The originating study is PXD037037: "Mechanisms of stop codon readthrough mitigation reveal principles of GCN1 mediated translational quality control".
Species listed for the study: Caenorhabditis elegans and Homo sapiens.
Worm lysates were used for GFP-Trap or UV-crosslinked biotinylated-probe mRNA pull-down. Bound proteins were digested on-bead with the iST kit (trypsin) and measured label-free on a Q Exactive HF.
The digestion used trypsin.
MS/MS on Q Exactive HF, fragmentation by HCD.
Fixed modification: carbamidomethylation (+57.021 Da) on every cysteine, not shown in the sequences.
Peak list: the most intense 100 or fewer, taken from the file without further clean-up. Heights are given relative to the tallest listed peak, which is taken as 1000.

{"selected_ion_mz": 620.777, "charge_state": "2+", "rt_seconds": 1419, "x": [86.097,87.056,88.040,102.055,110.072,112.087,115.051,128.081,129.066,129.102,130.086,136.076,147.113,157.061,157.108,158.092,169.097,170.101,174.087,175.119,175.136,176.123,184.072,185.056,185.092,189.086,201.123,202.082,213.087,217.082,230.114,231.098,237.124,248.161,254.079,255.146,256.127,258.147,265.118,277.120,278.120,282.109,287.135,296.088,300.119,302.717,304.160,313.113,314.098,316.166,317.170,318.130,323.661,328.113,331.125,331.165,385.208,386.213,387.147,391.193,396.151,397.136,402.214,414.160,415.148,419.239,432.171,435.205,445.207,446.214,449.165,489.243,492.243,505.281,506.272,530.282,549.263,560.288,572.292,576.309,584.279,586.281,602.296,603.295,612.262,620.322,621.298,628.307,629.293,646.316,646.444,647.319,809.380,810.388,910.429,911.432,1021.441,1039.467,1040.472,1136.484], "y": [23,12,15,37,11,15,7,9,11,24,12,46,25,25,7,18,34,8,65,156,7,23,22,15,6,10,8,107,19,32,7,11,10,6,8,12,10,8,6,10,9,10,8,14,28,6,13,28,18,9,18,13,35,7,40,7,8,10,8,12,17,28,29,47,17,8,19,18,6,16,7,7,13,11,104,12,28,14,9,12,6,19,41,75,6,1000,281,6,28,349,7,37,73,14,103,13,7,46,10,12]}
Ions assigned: y1 (175.12) | y2 (304.16) | y3 (391.19) | y4 (492.24) | y5 (549.26) | y6 (646.32) | y6++ (323.66) | y7 (809.38) | y8 (910.43) | y9 (1039.47) | b2 (202.08) | b3 (331.13) | b4 (432.17) | y1-H2O (157.11) | y1-NH3 (158.09) | y2-NH3 (287.14) | y6-H2O (628.31) | y6-NH3 (629.29) | b2-H2O (184.07) | b2-NH3 (185.06) | b3-H2O (313.11) | b3-NH3 (314.10) | b4-H2O (414.16) | b4-NH3 (415.15) | a1 (87.06) | a2 (174.09) | precursor-NH3++ (612.26) | internal TS (189.09) | internal ET-H2O (213.09) | internal SE (217.08) | internal ET (231.10) | internal TY-CO (237.12) | internal PGT (256.13) | internal TY (265.12) | internal SET-H2O (300.12) | internal SET (318.13) | immonium E (102.06) | immonium R-NH3 (112.09) | immonium Y (136.08) | y1 isotope (176.12) | y6 isotope (647.32) | y7 isotope (810.39) | y8 isotope (911.43) | y9 isotope (1040.47)
Proposed peptide: NSETYPGTSER (99%)
PTMs: none; Formula: C50H77N15O22; Share of listed intensity explained: 43%; Backbone bonds with an ion: 9 of 10; Protein: K Homology domain-containing protein (nova-1, A0A4V0ILI5); Species: Caenorhabditis elegans